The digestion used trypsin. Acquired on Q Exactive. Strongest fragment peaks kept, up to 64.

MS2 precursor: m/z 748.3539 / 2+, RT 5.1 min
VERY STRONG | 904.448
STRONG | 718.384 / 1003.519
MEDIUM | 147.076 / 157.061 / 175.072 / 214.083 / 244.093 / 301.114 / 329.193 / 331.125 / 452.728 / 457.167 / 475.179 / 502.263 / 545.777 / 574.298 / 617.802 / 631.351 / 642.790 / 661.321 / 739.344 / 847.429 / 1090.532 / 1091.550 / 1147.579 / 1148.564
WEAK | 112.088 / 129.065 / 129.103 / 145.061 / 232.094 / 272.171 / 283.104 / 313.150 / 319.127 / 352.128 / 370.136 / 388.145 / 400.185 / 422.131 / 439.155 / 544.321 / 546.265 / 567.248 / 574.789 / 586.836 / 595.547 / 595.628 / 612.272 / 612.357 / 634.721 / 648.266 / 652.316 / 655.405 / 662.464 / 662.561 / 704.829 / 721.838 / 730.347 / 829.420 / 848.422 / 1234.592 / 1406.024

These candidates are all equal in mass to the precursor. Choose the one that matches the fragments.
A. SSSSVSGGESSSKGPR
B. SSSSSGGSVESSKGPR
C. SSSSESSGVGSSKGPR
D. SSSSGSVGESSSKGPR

Candidate D.

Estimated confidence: 0.99
Fragment ions: imm R-NH3 = 112.088, int. SG = 145.061, a2 = 147.076, b2-H2O = 157.061, b2 = 175.072, int. SSG-H2O = 214.083, int. SSG = 232.094, b3-H2O = 244.093, y2 = 272.171, int. SSSG = 319.127, y3 = 329.193, b4-H2O = 331.125, b5-H2O = 388.145, y9 2+ = 452.728, b6-H2O = 475.179, y10 2+ = 502.263, y5 = 544.321, y11 2+ = 545.777, y12 2+ = 574.298, y13 2+ = 617.802, y6 = 631.351, y14-H2O 2+ = 652.316, y14 2+ = 661.321, y15 2+ = 704.829, y7 = 718.384, precursor-H2O 2+ = 739.344, y8-H2O = 829.420, y8 = 847.429, y9 = 904.448, y10 = 1003.519, y11 = 1090.532, y12 = 1147.579, y13 = 1234.592